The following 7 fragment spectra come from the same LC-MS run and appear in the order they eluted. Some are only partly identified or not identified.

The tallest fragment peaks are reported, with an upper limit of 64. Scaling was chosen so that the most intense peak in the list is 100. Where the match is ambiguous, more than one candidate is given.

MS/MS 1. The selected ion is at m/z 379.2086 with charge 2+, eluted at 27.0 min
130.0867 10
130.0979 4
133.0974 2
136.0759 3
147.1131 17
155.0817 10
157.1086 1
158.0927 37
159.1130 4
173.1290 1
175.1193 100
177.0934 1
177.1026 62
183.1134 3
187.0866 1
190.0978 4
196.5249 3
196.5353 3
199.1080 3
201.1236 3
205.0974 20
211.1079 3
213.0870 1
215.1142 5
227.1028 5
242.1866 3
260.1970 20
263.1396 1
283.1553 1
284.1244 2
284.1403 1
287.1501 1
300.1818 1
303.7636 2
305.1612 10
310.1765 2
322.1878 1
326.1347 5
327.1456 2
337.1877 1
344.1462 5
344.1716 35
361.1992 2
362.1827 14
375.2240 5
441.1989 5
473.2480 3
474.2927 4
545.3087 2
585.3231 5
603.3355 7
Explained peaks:
* 147.1131 = y1
* 260.1970 = y2
* 375.2240 = y3
* 474.2927 = y4
* 603.3355 = y5
* 155.0817 = b2
* 284.1244 = b3
* 130.0867 = y1-NH3
* 242.1866 = y2-H2O
* 585.3231 = y5-H2O
Candidate peptides:
#1 GPEVDLK 0.50
#2 GPEVDIK 0.50
The I/L forms fit the peaks equally well.

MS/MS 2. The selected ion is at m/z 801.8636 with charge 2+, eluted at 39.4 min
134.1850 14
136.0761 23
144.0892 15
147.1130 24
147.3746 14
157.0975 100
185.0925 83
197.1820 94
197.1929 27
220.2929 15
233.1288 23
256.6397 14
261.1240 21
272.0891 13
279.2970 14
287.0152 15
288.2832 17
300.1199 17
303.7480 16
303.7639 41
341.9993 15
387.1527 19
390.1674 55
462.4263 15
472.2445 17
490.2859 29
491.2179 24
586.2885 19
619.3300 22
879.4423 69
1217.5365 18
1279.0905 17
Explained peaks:
* 147.1130 = y1
* 490.2859 = y4
* 619.3300 = y5
* 879.4423 = y7
* 185.0925 = b2
* 387.1527 = b4
* 157.0975 = a2
* 233.1288 = internal-YP-CO
* 261.1240 = internal-YP
* 300.1199 = internal-PSD
* 390.1674 = internal-PYE
* 491.2179 = internal-PYET
* 136.0761 = immonium Y
Candidate peptides:
#1 SPSDSSYPYETIEK 0.90
Modified residues: none
Elemental formula: C70H103N15O28
Backbone bonds with an ion: 6 of 13
Source protein: Microtubule associated protein 1B (MAP1B, A0A9L0TGU3)

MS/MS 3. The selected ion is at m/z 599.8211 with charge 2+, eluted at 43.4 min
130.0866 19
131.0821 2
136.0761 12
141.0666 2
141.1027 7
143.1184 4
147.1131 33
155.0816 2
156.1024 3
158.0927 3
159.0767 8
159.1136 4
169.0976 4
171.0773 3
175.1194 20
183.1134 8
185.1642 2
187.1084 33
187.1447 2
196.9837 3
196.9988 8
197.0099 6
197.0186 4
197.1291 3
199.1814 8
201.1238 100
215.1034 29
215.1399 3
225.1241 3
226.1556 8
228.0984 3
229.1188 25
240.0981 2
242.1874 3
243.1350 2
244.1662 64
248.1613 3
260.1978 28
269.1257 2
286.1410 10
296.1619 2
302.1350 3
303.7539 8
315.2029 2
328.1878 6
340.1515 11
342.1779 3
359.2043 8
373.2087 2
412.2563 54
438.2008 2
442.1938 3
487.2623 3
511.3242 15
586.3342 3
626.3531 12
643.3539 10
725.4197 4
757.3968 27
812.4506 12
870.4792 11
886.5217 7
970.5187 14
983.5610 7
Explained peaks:
* 147.1131 = y1
* 244.1662 = y2
* 315.2029 = y3
* 412.2563 = y4
* 511.3242 = y5
* 626.3531 = y6
* 725.4197 = y7
* 812.4506 = y8
* 970.5187 = y10
* 229.1188 = b2
* 286.1410 = b3
* 130.0866 = y1-NH3
* 226.1556 = y2-H2O
* 201.1238 = a2
* 131.0821 = internal-GT-CO
* 141.0666 = internal-GT-H2O
* 141.1027 = internal-PA-CO
* 159.0767 = internal-GT
* 159.1136 = internal-SV-CO
* 169.0976 = internal-PA
* 187.1084 = internal-SV
* 197.1291 = internal-VP
* 215.1034 = internal-VD
* 302.1350 = internal-SVD
Candidate peptides:
#1 DLGTSVDVPAPK 0.99
Modified residues: none
Elemental formula: C52H87N13O19
Backbone bonds with an ion: 10 of 11

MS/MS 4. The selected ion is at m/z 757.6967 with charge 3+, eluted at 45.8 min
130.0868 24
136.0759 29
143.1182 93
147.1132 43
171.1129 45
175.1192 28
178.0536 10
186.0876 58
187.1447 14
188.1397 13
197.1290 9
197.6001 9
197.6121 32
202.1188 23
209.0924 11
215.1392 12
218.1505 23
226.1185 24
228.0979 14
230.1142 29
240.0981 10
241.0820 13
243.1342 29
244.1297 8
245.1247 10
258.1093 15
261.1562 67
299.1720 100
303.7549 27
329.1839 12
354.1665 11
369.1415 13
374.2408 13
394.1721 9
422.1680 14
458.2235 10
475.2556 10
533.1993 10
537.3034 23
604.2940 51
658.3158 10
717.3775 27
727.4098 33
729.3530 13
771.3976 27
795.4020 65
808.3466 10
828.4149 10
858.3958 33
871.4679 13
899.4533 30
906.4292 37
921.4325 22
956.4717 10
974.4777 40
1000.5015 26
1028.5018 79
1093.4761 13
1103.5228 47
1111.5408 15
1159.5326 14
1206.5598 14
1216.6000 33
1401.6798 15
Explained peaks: -
Candidate peptides: not identified
Part of the spectrum fits: AVSDRELQEMSTQGSNYINK [z=3] - y1 147.1132, b2 171.1129, y2 261.1562, y3 374.2408, y4 537.3034, b6 658.3158, b7 771.3976, y7 795.4020, b8 899.4533, b9 1028.5018, y10 1111.5408

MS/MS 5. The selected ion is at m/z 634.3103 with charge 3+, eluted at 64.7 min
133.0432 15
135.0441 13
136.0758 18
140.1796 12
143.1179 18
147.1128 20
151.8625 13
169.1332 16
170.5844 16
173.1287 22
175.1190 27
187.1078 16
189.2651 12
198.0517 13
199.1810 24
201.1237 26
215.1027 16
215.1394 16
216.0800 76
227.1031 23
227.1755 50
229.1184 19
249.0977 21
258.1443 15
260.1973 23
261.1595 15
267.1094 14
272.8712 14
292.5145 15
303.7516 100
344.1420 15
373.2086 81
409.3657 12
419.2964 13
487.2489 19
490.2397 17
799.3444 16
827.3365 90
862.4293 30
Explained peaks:
* 147.1128 = y1
* 373.2086 = y3
* 187.1078 = y3²⁺
* 487.2489 = y4
* 862.4293 = y7
* 267.1094 = b2
* 827.3365 = b7
* 258.1443 = y2-H2O
* 249.0977 = b2-H2O
* 490.2397 = b4-H2O
* 799.3444 = a7
Candidate peptides:
#1 EHLQDM[+15.9949]GLVDLFNPEK 0.90
Modified residues: oxidation on M6
Elemental formula: C83H129N21O28S
Backbone bonds with an ion: 6 of 15
Source protein: Antithrombin-III (SERPINC1, A0A9L0S3J2)

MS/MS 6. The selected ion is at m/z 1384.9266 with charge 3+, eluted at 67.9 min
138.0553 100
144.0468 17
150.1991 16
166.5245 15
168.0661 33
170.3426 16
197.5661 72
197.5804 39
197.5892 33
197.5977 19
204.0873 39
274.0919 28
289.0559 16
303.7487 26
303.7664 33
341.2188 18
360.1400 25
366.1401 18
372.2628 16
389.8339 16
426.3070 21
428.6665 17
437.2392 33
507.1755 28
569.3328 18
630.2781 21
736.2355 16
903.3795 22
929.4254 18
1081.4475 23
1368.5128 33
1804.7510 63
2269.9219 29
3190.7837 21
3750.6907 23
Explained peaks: -
Candidate peptides: no peptide assigned

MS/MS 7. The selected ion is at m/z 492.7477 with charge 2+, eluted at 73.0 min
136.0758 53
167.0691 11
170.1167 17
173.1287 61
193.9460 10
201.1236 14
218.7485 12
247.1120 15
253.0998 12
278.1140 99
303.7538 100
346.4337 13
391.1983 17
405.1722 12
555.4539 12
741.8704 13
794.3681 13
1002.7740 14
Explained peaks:
* 247.1120 = y2
* 201.1236 = b2
* 173.1287 = a2
* 391.1983 = internal-YNL
* 136.0758 = immonium Y
Candidate peptides:
#1 TVYNLFMP 0.90
Modified residues: none
Elemental formula: C47H69N9O12S
Backbone bonds with an ion: 2 of 7
Source protein: glutathione transferase (GSTA4, A0A3Q2GXS6)

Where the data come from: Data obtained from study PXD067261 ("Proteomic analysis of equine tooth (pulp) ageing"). The sample analysed here came from Equus caballus. Label-free proteomics of horse cheek tooth dental pulp to characterise protein changes with ageing and dental disease. Teeth came from mature adult, old healthy and diseased (apical infection) horses, with old healthy teeth as age-matched controls for disease. Sample details: material: dental pulp of cheek tooth; extract: guanidine hydrochloride extract. The enzyme used for digestion was trypsin. Run on Q Exactive HF.